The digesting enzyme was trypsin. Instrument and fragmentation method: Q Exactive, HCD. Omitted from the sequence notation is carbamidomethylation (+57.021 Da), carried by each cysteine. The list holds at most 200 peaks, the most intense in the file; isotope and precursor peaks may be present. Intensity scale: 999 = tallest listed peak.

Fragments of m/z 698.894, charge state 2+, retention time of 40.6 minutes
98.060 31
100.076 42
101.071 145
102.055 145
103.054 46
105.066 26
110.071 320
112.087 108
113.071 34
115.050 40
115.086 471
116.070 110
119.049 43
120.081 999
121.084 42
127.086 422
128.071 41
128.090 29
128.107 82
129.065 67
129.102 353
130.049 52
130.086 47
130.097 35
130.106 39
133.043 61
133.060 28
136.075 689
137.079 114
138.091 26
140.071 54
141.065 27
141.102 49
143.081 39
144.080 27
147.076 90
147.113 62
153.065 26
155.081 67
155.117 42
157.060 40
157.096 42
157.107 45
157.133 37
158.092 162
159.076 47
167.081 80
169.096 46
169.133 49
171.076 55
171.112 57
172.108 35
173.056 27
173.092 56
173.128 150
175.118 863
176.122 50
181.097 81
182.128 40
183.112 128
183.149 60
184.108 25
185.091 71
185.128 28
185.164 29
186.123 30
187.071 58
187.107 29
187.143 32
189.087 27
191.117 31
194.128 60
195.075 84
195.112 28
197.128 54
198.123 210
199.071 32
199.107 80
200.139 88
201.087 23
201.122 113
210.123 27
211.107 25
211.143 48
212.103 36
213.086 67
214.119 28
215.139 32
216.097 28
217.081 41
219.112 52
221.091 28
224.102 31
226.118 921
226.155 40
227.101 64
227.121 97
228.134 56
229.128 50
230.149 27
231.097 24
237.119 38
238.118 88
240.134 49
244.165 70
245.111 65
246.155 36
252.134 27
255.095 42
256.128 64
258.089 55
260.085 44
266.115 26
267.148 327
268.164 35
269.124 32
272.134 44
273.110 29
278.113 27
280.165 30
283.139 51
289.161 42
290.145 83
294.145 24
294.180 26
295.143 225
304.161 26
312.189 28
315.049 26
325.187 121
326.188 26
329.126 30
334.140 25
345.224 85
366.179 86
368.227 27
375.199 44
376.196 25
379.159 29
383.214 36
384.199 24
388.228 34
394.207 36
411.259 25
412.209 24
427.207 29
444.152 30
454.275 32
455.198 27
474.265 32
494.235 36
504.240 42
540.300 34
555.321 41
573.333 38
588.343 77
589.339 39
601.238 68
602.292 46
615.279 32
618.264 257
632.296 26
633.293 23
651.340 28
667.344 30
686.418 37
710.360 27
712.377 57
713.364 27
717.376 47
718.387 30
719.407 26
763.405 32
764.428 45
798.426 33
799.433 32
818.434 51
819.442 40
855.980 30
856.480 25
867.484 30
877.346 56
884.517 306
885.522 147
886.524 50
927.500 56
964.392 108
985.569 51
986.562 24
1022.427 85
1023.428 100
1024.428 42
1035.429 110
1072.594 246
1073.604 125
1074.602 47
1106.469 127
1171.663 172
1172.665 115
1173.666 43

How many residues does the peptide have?
It contains 13 residues.

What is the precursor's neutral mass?
That works out to 1395.773 Da: (m/z − 1.00728) × 2.

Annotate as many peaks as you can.
101.07: immonium Q
102.06: immonium E
112.09: immonium R-NH3
157.11: y1-H2O
158.09: y1-NH3
175.12: y1
176.12: y1 13C
198.12: a2
226.12: b2
227.12: b2 13C
229.13: y2-NH3
246.16: y2
294.18: PTL-H2O internal
312.19: PTL internal
325.19: b3
326.19: b3 13C
345.22: y3
394.21: b4-H2O
411.26: PTLV internal
474.27: y4
540.30: PTLVE internal
555.32: y5-H2O
573.33: y5
686.42: y6
867.48: y8-NH3
884.52: y8
885.52: y8 13C
886.52: y8 13C2
985.57: y9
1072.59: y10
1073.60: y10 13C
1074.60: y10 13C2
1171.66: y11
1172.67: y11 13C
1173.67: y11 13C2

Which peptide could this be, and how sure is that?
PQVSTPTLVEVAR (high)

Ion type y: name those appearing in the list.
y1, y2, y3, y4, y5, y6, y8, y9, y10 and y11.

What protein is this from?
Albumin (ALB, A0A6I9IHM8), residues 439 to 451.